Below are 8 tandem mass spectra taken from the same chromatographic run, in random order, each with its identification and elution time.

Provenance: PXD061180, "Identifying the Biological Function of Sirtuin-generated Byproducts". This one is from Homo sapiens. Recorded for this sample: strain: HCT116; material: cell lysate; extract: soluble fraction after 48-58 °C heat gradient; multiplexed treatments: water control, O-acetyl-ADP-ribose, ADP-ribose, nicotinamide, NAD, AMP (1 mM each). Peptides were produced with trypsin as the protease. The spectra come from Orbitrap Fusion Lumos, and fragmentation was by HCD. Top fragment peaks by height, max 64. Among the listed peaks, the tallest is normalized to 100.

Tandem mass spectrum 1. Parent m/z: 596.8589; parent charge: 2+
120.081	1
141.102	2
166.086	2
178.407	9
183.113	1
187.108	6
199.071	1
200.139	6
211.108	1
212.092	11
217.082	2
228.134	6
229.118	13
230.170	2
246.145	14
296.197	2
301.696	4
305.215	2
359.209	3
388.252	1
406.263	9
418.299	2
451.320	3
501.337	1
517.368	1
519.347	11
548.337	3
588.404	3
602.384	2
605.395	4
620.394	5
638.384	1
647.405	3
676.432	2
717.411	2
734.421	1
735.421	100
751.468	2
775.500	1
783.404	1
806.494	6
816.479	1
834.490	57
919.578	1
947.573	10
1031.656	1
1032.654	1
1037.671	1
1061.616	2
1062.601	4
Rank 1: (tmtpro)-TITDVINI (firm, 99%)
Assigned peaks: 246.145: y2; 406.263: b1; 519.347: b2; 620.394: b3; 735.421: b4; 834.490: b5; 947.573: b6; 1061.616: b7; 228.134: y2-H2O; 229.118: y2-NH3; 501.337: b2-H2O; 602.384: b3-H2O; 717.411: b4-H2O; 816.479: b5-H2O; 806.494: a5; 919.578: a6; 199.071: internal TD-H2O; 217.082: internal TD; 305.215: cleaved tag
RT (min): 82.0

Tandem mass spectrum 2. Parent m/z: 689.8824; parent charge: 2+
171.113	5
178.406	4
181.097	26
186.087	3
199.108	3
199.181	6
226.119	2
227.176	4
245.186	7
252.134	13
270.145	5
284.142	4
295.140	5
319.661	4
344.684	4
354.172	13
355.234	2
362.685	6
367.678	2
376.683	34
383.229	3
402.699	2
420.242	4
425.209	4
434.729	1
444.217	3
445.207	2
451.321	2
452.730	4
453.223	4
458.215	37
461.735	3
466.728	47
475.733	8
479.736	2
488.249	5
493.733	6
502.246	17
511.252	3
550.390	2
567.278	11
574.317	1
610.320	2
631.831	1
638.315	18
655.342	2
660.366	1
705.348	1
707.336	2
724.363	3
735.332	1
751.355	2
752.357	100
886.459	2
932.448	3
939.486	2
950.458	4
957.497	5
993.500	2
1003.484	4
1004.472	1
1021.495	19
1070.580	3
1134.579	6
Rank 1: (tmtpro)-DM(ox)ANPTALLL (firm, 99%)
Assigned peaks: 245.186: y2; 420.242: b1; 567.278: b2; 638.315: b3; 752.357: b4; 950.458: b6; 1021.495: b7; 1134.579: b8; 227.176: y2-H2O; 574.317: b3-CH4SO; 735.332: b4-NH3; 886.459: b6-CH4SO; 932.448: b6-H2O; 957.497: b7-CH4SO; 1003.484: b7-H2O; 1004.472: b7-NH3; 1070.580: b8-CH4SO; 610.320: a3; 724.363: a4; 993.500: a7; 252.134: internal PTA-H2O; 270.145: internal PTA; 383.229: internal PTAL
RT (min): 76.1

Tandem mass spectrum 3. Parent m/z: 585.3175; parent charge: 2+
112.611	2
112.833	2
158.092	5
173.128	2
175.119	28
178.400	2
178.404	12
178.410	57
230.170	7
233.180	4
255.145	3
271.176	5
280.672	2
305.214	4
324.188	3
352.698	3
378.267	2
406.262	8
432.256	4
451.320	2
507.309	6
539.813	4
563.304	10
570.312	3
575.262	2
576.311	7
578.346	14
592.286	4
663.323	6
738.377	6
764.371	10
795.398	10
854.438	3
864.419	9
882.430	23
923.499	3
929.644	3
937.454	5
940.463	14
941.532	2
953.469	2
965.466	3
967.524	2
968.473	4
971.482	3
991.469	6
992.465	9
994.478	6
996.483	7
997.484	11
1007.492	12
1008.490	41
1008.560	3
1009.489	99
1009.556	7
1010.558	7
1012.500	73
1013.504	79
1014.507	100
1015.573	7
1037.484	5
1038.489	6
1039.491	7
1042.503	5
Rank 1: (tmtpro)-TTAC(cam)GSLR (firm, 99%)
Assigned peaks: 175.119: y1; 432.256: y4; 592.286: y5; 663.323: y6; 764.371: y7; 406.262: b1; 507.309: b2; 578.346: b3; 738.377: b4; 795.398: b5; 882.430: b6; 158.092: y1-NH3; 271.176: y2-NH3; 575.262: y5-NH3; 864.419: b6-H2O; 378.267: a1; 854.438: a6; 576.311: precursor-H2O++; 305.214: cleaved tag
RT (min): 10.3

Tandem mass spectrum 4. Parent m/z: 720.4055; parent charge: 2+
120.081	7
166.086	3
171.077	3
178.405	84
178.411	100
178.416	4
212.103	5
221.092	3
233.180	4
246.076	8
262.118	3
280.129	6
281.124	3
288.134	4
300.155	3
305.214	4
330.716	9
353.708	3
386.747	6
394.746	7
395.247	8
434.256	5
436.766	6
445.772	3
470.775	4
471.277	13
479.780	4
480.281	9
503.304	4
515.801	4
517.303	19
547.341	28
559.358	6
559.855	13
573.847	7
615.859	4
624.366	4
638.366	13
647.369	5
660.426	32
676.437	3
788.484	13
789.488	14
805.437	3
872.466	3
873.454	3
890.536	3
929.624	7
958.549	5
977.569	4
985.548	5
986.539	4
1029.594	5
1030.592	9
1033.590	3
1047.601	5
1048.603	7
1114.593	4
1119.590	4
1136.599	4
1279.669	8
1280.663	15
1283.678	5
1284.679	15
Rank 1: (tmtpro)-ELIQTSALNF (firm, 99%)
Assigned peaks: 166.086: y1; 280.129: y2; 434.256: b1; 547.341: b2; 660.426: b3; 788.484: b4; 1047.601: b7; 262.118: y2-H2O; 958.549: b6-H2O; 1029.594: b7-H2O; 120.081: imm(F); 305.214: cleaved tag
RT (min): 82.4

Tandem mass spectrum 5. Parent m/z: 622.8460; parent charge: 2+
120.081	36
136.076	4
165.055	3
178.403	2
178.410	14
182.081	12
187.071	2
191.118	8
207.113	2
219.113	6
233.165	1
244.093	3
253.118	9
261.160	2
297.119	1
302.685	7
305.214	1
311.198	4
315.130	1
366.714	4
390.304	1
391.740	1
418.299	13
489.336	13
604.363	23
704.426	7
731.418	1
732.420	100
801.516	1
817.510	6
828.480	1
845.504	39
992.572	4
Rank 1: (tmtpro)-LADQIFAY (firm, 99%)
Assigned peaks: 182.081: y1; 253.118: y2; 418.299: b1; 489.336: b2; 604.363: b3; 732.420: b4; 845.504: b5; 992.572: b6; 828.480: b5-NH3; 390.304: a1; 704.426: a4; 817.510: a5; 187.071: internal AD; 191.118: internal FA-CO; 219.113: internal FA; 233.165: internal IF-CO; 244.093: internal DQ; 261.160: internal IF; 315.130: internal ADQ; 120.081: imm(F); 136.076: imm(Y); 305.214: cleaved tag
RT (min): 79.6

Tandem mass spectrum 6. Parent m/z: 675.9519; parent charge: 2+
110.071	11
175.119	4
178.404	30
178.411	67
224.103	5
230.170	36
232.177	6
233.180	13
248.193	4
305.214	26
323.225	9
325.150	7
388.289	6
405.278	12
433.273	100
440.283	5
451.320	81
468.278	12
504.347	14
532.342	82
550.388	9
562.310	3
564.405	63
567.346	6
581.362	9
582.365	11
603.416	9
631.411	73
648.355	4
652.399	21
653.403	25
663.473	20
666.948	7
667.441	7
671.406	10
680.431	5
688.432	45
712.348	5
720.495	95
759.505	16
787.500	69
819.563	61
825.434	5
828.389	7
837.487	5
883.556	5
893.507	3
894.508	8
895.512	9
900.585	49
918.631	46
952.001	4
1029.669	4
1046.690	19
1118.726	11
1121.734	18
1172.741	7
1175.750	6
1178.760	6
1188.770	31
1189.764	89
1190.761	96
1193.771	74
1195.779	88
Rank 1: (tmtpro)-QVVGVLK(tmtpro) (firm, 99%)
Assigned peaks: 451.320: y1; 564.405: y2; 663.473: y3; 720.495: y4; 819.563: y5; 918.631: y6; 433.273: b1; 532.342: b2; 631.411: b3; 688.432: b4; 787.500: b5; 900.585: b6; 671.406: b4-NH3; 883.556: b6-NH3; 405.278: a1; 504.347: a2; 603.416: a3; 759.505: a5; 666.948: precursor-H2O++; 667.441: precursor-NH3++; 305.214: cleaved tag
RT (min): 39.6

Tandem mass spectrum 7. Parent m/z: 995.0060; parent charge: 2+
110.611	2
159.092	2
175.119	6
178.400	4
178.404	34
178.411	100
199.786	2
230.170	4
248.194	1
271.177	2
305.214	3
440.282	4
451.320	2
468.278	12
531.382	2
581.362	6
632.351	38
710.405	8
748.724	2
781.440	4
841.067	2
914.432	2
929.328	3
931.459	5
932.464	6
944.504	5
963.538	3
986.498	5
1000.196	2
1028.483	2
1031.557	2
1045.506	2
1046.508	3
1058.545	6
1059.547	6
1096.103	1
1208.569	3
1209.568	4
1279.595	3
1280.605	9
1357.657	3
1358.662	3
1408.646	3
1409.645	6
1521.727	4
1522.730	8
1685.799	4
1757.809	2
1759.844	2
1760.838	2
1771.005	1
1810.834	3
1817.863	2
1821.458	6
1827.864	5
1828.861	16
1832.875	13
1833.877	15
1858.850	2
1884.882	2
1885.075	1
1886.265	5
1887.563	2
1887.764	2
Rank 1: (tmtpro)-YLEAYNPSDGTWLR (firm, 99%)
Assigned peaks: 175.119: y1; 632.351: y5; 931.459: y8; 1045.506: y9; 1208.569: y10; 1279.595: y11; 1408.646: y12; 1521.727: y13; 468.278: b1; 581.362: b2; 710.405: b3; 781.440: b4; 944.504: b5; 1058.545: b6; 1357.657: b9; 271.177: y2-NH3; 914.432: y8-NH3; 1028.483: y9-NH3; 440.282: a1; 986.498: precursor-NH3++; 159.092: imm(W); 305.214: cleaved tag; 1046.508: y9 M+1; 1059.547: b6 M+1; 1358.662: b9 M+1
RT (min): 63.1

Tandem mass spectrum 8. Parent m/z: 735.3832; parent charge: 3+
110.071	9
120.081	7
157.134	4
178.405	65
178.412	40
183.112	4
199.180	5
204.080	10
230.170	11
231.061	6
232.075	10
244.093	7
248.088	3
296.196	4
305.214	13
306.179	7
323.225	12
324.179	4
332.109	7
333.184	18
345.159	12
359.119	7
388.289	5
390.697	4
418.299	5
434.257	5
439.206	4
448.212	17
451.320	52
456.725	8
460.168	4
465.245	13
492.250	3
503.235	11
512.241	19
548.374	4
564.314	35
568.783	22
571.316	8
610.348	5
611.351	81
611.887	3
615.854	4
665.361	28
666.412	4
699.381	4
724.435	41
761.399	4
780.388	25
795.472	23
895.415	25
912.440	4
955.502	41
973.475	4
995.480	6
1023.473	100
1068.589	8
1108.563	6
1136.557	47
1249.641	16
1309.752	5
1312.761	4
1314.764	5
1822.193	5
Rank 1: (tmtpro)-C(cam)VTDDQLIC(cam)ALC(cam)K(tmtpro) (firm, 99%)
Assigned peaks: 451.320: y1; 611.351: y2; 306.179: y2++; 724.435: y3; 795.472: y4; 955.502: y5; 1068.589: y6; 465.245: b1; 564.314: b2; 665.361: b3; 780.388: b4; 895.415: b5; 1023.473: b6; 1136.557: b7; 1249.641: b8; 995.480: a6; 1108.563: a7; 204.080: internal C(cam)A-CO; 231.061: internal DD; 232.075: internal C(cam)A; 244.093: internal DQ; 332.109: internal TDD; 345.159: internal IC(cam)A; 359.119: internal DDQ; 460.168: internal TDDQ; 305.214: cleaved tag
RT (min): 64.9